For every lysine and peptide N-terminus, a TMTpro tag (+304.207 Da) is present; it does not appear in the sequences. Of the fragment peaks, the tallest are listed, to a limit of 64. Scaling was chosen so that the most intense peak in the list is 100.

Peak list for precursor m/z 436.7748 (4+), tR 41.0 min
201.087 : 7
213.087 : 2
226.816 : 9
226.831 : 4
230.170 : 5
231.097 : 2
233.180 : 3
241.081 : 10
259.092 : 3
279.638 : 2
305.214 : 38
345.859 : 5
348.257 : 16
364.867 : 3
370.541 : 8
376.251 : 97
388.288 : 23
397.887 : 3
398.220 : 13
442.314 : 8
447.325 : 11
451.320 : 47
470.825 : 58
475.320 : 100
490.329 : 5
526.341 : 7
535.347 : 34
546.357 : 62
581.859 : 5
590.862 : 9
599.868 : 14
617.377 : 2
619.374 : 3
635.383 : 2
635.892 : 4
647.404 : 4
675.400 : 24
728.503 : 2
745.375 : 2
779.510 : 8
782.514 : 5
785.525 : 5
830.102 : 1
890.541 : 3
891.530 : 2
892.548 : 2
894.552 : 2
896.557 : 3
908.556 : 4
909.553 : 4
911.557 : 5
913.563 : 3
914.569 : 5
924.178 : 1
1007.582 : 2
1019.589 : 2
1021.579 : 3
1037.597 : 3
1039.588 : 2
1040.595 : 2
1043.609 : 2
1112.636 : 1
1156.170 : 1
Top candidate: AVAEEGKK - 0.99
Modifications: only the fixed ones | Calculated monoisotopic mass: 1743.0712 Da | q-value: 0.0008 | Species: Bdellovibrio bacteriovorus | Measured neutral mass: 1743.070 Da
Annotated peaks: 201.087 int(AE), 231.097 int(EE-CO), 241.081 int(EE-H2O), 259.092 int(EE), 305.214 intact tag, 348.257 a1, 376.251 b1, 442.314 y2^2, 447.325 a2, 451.320 y1, 470.825 y3^2, 475.320 b2, 490.329 int(GK), 526.341 y4-H2O^2, 535.347 y4^2, 546.357 b3, 590.862 y5-H2O^2, 599.868 y5^2, 619.374 int(EGK), 635.383 y6^2, 647.404 a4, 675.400 b4

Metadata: The sample was taken from Bdellovibrio bacteriovorus HD100. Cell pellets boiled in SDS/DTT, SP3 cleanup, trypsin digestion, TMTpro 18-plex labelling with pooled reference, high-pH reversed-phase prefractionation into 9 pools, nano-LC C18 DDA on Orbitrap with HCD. Conditions of this sample: strain: HD100 and K-12 MG1655; material: cell pellet; genotype: wild type; medium: Ca/HEPES buffer. For digestion, trypsin was used. MS instrument: Orbitrap Fusion Lumos.